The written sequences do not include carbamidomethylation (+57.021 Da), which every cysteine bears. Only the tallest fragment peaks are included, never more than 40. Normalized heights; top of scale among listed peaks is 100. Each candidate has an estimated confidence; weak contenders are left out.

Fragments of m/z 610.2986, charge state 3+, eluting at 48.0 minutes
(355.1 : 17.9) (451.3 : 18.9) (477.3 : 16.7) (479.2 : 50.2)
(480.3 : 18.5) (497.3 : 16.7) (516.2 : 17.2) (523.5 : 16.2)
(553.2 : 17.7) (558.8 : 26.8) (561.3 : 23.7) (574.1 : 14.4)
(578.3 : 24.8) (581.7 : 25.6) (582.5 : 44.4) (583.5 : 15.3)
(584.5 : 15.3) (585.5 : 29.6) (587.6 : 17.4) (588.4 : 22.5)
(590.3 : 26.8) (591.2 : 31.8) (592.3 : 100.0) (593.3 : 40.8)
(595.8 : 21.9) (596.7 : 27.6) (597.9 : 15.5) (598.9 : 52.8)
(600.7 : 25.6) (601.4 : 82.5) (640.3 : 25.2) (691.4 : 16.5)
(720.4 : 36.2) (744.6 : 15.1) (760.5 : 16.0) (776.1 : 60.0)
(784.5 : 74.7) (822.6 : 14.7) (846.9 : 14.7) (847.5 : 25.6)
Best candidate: FNQCYGVLGVLDHLHG - 0.99
Mods: only the fixed ones | Matched intensity: 21% | Bonds covered: 7 of 15 | Measured neutral mass: 1827.874 Da | Order taken from the database: F1-N2, G6-L8, G9-V10, D12-G16
Fragment assignments: 578.3 [y5], 691.4 [y6 +L], 847.5 [y8 +GV], 558.8 [y11++ +GVL], 640.3 [y12++ +Y], 720.4 [y13++ +C], 784.5 [y14++ +Q], 523.5 [y14+++]

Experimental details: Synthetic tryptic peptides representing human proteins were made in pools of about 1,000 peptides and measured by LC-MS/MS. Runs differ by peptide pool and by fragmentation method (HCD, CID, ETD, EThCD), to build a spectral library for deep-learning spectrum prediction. Instrument: Orbitrap Fusion ETD, CID. Fragment masses are of low resolution, good to about 0.5 m/z. These are synthetic peptides, not a digest.